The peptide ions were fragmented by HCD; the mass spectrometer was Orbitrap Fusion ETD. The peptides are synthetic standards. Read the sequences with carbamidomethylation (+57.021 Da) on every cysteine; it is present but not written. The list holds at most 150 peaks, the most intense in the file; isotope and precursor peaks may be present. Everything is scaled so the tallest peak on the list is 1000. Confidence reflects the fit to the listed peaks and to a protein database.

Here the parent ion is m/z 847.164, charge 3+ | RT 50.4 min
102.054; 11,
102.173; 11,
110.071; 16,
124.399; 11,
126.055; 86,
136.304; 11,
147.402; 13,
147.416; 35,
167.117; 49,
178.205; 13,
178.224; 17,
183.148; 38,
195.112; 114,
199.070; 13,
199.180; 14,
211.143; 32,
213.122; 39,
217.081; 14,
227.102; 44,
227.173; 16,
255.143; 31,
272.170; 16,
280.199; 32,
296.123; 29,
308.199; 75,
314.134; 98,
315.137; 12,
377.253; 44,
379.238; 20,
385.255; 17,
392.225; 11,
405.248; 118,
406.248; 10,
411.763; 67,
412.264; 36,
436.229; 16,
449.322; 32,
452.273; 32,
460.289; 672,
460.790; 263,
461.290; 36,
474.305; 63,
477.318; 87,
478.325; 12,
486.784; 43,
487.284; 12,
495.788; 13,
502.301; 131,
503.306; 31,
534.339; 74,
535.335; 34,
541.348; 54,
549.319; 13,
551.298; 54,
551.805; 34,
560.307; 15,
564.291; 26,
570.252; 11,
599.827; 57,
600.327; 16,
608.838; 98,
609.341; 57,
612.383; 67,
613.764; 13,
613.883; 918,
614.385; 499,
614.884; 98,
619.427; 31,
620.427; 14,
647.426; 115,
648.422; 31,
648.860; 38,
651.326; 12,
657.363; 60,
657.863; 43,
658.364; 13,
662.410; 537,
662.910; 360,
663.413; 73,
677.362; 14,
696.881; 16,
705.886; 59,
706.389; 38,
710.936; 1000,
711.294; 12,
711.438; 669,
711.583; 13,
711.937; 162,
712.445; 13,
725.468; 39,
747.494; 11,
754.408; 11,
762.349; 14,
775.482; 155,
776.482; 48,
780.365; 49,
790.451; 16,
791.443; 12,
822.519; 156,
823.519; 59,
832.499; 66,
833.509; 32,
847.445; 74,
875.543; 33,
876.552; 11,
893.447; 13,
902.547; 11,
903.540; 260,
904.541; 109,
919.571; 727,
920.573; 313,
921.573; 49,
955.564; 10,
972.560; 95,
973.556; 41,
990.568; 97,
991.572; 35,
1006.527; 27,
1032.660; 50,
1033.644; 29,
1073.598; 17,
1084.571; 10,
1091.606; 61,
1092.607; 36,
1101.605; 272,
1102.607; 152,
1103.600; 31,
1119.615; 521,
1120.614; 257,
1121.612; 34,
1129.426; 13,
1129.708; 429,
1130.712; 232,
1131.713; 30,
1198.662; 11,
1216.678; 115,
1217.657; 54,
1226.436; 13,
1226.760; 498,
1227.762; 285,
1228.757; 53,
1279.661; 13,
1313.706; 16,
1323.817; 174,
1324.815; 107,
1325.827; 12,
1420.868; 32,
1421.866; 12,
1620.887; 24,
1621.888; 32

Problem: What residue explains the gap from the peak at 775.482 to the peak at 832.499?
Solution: Between the peaks lies a gap of 57.017, matching glycine (G), for which the residue mass is 57.021.

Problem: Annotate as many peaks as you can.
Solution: 272.170: y2+ +PR; 385.255: y3+ +L; 541.348: y5+ +GV; 612.383: y6+ +A; 725.468: y7+ +L; 822.519: y8+ +P; 411.763: y8++; 919.571: y9+ +P; 460.289: y9++; 1032.660: y10+ +L; 1129.708: y11+ +P; 1226.760: y12+ +P; 613.883: y12++; 1323.817: y13+ +P; 662.410: y13++; 1420.868: y14+ +P; 710.936: y14++; 227.173: b2+ +IL; 477.318: b4+ +IH; 534.339: b5+ +G; 647.426: b6+ +L; 775.482: b7+ +Q; 832.499: b8+ +G; 903.540: b9+ +A; 452.273: b9++; 990.568: b10+ +S; 495.788: b10++; 1119.615: b11+ +E; 560.307: b11++; 1216.678: b12+ +P; 608.838: b12++; 1313.706: b13+ +P; 657.363: b13++; 705.886: b14++ +P; 754.408: b15++ +P; 255.143: y2-NH3+; 902.547: y9-NH3+; 1091.606: y22-H2O++; 379.238: b7-H2O++; 972.560: b10-H2O+; 486.784: b10-H2O++; 1101.605: b11-H2O+; 1198.662: b12-H2O+; 599.827: b12-H2O++; 696.881: b14-H2O++; 199.180: a2+; 449.322: a4+; 619.427: a6+; 747.494: a7+; 875.543: a9+; 167.117: internal-PP-CO; 183.148: internal-PL-CO; 195.112: internal-PP; 199.070: internal-SE-H2O; 211.143: internal-PL; 217.081: internal-SE; 227.102: internal-EP; 296.123: internal-SEP-H2O; 308.199: internal-PPL; 314.134: internal-SEP; 405.248: internal-PPPL; 436.229: internal-HGLQ; 502.301: internal-PPPPL; 102.054: E immonium; 110.071: H immonium; 315.137: internal-SEP 13C; 406.248: internal-PPPL 13C; 412.264: y8++ 13C; 460.790: y9++ 13C; 461.290: y9++ 13C2; 478.325: b4+ 13C; 487.284: b10-H2O++ 13C; 503.306: internal-PPPPL 13C; 535.335: b5+ 13C; 600.327: b12-H2O++ 13C; 609.341: b12++ 13C; 614.385: y12++ 13C; 614.884: y12++ 13C2; 620.427: a6+ 13C; 648.422: b6+ 13C; 657.863: b13++ 13C; 658.364: b13++ 13C2; 662.910: y13++ 13C; 663.413: y13++ 13C2; 706.389: b14++ 13C; 711.438: y14++ 13C; 711.937: y14++ 13C2; 712.445: y14++ 13C3; 776.482: b7+ 13C; 823.519: y8+ 13C; 833.509: b8+ 13C; 876.552: a9+ 13C; 904.541: b9+ 13C; 920.573: y9+ 13C; 921.573: y9+ 13C2; 973.556: b10-H2O+ 13C; 991.572: b10+ 13C; 1102.607: b11-H2O+ 13C; 1103.600: b11-H2O+ 13C2; 1120.614: b11+ 13C; 1121.612: b11+ 13C2; 1130.712: y11+ 13C; 1131.713: y11+ 13C2; 1227.762: y12+ 13C; 1228.757: y12+ 13C2; 1324.815: y13+ 13C; 1325.827: y13+ 13C2; 1421.866: y14+ 13C

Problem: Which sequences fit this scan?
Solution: ILIHGLQGASEPPPPLPPLAGVLPR
Estimated confidence: very strong, 99%
Competing matches: none

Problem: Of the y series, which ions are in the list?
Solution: y2, y3, y5, y6, y7, y8, y9, y10, y11, y12, y13 and y14.

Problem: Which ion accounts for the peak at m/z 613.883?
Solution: The annotation at m/z 613.883 is y12++, which stands for the last 12 residues (PPLPPLAGVLPR), charge 2+.